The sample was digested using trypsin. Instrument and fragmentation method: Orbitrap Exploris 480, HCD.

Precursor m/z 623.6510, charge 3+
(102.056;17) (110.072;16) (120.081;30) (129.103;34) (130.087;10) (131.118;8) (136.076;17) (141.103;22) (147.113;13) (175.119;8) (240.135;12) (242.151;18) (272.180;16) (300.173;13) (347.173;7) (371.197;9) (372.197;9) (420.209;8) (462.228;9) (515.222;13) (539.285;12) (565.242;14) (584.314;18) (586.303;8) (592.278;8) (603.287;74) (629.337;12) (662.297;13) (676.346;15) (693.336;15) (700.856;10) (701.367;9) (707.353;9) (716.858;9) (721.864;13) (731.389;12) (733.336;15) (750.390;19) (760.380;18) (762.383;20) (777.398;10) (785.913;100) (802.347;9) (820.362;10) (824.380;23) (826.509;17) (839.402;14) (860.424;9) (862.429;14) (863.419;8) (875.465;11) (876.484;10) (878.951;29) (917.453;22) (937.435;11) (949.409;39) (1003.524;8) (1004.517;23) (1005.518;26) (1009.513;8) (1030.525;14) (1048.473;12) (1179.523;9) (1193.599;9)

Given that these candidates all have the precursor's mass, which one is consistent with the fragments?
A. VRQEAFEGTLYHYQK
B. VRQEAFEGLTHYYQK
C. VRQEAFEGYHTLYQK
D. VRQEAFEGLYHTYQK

The answer is VRQEAFEGLYHTYQK, option D. Series b and y, matched ions: 6 for A, 9 for B, 6 for C and 12 for D.

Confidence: very high, 99%
Matched peaks: 102.056 immonium E | 110.072 immonium H | 120.081 immonium F | 129.103 y1-H2O | 130.087 y1-NH3 | 136.076 immonium Y | 147.113 y1 | 420.209 y6^2 | 539.285 y4 | 584.314 b5 | 676.346 y5 | 707.353 b12-H2O^2 | 731.389 b6 | 839.402 y6 | 860.424 b7 | 917.453 b8 | 1009.513 y8 | 1030.525 b9 | 1193.599 b10
Likely interfering peptide: RQDDFASEVMKEM(+15.99)NR, 3+, precursor 624.62. Ions: 175.119 y1 | 515.222 b4 | 565.242 y4 | 693.336 y5 | 820.362 b7 | 824.380 y6 | 949.409 b8 | 1048.473 b9